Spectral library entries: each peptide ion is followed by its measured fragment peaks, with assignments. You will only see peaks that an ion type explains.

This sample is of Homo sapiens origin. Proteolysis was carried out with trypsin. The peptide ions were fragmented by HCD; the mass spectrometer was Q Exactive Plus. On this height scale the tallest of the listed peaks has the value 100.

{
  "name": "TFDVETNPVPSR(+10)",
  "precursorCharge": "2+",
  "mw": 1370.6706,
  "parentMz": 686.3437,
  "peaks": [[185.128, 11, "y1"], [187.108, 15, "int. DV-CO"], [215.103, 8, "int. DV"], [216.097, 5, "int. TN"], [221.129, 100, "a2"], [249.123, 31, "b2"], [263.103, 9, "int. FD"], [272.161, 6, "y2"], [346.141, 8, "b3-H2O"], [364.151, 70, "b3"], [369.212, 52, "y3"], [435.224, 8, "a4"], [463.220, 7, "b4"], [565.334, 69, "y5"], [679.376, 30, "y6"], [780.425, 55, "y7"], [891.463, 9, "y8-H2O"], [909.469, 63, "y8"], [1008.540, 29, "y9"], [1106.548, 8, "y10-NH3"], [1123.562, 77, "y10"]]
}
Confidence: 99%

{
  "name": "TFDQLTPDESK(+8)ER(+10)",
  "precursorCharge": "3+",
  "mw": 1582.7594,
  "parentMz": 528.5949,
  "peaks": [[185.128, 11, "y1"], [187.144, 4, "int. LT-CO"], [213.087, 5, "int. PD"], [215.139, 11, "int. LT"], [221.129, 100, "a2"], [244.093, 38, "int. DQ"], [249.124, 12, "b2"], [357.177, 10, "int. DQL"], [364.151, 5, "b3"], [439.721, 39, "y7^2"], [458.227, 5, "int. DQLT"], [490.245, 12, "y8^2"], [537.312, 10, "y4"], [601.813, 4, "y10-H2O^2"], [602.302, 7, "y10-NH3^2"], [666.354, 16, "y5"], [668.329, 4, "y11^2"], [781.381, 15, "y6"], [878.434, 78, "y7"], [979.481, 21, "y8"], [1092.568, 11, "y9"]]
}
Confidence: 99%